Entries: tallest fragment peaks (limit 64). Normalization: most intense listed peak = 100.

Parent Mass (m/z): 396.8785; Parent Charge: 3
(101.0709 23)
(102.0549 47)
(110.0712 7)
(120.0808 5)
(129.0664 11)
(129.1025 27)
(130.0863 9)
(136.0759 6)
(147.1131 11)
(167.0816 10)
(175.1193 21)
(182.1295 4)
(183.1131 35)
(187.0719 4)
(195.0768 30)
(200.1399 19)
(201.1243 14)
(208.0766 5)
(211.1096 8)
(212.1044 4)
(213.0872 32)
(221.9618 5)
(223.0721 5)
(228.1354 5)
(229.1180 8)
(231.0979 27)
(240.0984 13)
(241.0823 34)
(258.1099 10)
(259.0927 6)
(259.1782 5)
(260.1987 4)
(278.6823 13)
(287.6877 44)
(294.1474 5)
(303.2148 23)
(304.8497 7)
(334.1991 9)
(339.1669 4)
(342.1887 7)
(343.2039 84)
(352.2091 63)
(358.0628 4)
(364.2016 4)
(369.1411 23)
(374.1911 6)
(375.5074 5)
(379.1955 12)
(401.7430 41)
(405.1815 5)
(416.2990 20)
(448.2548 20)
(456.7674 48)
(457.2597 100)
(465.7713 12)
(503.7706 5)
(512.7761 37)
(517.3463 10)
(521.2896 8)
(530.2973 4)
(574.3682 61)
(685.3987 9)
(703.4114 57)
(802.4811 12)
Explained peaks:
immonium Q: 101.0709
a1: 102.0549
y1: 175.1193
int. EG: 187.0719
y3-NH3^2: 200.1399
int. VE-CO: 201.1243
int. VE-H2O: 211.1096
int. QV: 228.1354
int. VE: 229.1180
a2: 231.0979
int. EQ-H2O: 240.0984
b2-H2O: 241.0823
int. EQ: 258.1099
b2: 259.0927
y4^2: 259.1782
y5-H2O^2: 278.6823
y5^2: 287.6877
y2: 303.2148
y6-H2O^2: 343.2039
y6^2: 352.2091
b3-H2O: 369.1411
y7^2: 401.7430
y3: 416.2990
y8-H2O^2: 456.7674
y8-NH3^2: 457.2597
y8^2: 465.7713
y4: 517.3463
y9-H2O^2: 521.2896
y9^2: 530.2973
y5: 574.3682
y6-H2O: 685.3987
y6: 703.4114
y7: 802.4811
Best hit: EEQVEGTIKR (very high)
Modified residues: none; Chemical formula: C49H85N15O19; Calculated monoisotopic mass: 1187.6146 Da; Error: -0.8 ppm; Share of listed intensity explained: 72%; Organism: Homo sapiens; Observed mass: 1187.614 Da; Stretches of unproven order: none

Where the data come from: The analysed material came from Homo sapiens. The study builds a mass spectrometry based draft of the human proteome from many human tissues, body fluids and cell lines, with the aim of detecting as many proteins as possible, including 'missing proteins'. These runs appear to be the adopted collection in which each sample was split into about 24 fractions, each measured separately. Proteolysis was carried out with trypsin. Dissociation method: HCD.